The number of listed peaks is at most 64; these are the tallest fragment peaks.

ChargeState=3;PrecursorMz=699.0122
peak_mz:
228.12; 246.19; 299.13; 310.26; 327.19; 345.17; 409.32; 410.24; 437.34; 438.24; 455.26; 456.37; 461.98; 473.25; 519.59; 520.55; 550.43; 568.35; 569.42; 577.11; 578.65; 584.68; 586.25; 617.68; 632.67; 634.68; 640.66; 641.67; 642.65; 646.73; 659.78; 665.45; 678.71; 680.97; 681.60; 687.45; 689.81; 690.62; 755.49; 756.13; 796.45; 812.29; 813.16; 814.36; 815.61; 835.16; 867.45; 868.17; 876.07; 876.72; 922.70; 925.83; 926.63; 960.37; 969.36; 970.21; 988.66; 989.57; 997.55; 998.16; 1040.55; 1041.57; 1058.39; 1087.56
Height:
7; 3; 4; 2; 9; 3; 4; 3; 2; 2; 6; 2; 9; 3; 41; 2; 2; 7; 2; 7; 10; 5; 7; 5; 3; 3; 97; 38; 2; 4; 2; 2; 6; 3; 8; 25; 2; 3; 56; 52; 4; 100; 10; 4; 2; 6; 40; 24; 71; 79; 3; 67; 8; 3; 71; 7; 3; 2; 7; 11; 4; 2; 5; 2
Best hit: unidentified

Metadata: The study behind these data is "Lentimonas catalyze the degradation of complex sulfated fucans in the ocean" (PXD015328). Recorded for this sample: organism: Lentimonas sp; material: cells; extract: soluble proteins, in-gel tryptic digest. Digestion of the proteins employed trypsin. For these measurements the instrument was LTQ Orbitrap and fragmentation was done by CID. Expect fragment mass errors of up to 0.5 m/z.